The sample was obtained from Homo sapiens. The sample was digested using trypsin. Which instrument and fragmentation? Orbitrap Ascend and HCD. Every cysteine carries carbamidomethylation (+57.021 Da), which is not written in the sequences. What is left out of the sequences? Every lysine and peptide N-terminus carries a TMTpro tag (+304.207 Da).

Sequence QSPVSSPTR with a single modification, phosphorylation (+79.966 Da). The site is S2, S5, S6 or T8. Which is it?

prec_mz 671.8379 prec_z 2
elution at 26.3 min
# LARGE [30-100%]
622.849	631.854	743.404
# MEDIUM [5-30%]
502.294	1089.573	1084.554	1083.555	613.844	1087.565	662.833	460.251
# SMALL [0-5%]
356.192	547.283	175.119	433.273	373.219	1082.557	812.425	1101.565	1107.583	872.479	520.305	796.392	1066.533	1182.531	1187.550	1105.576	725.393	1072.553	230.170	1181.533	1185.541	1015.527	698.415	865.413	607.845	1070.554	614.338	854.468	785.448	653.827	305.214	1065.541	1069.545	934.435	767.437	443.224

A modification at S2 accounts for y5 at 547.283, y7 at 743.404 and b4 at 796.392, whereas one at S5 does not. The assignment to S2 agrees with y4 at 460.251, y5 at 547.283 and y7 at 743.404, while the assignment to S6 does not. Localization to S2 is in line with y4 at 460.251, y5 at 547.283 and y7 at 743.404; localization to T8 is not. Assigned site S2: QS(ph)PVSSPTR.

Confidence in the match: 99%
Annotation:
- precursor-H3PO4++, 622.849
- y7, 743.404
- b2-H3PO4, 502.294
- precursor-H2O++, 662.833
- y4, 460.251
- y3-NH3, 356.192
- y5, 547.283
- y1, 175.119
- b1, 433.273
- y3, 373.219
- y8-H3PO4, 812.425
- b6-H3PO4, 872.479
- b4, 796.392
- y7-H2O, 725.393
- b4-H3PO4, 698.415
- b5-H2O, 865.413
- b5-H3PO4, 785.448
- whole tag, 305.214
- y4-NH3, 443.224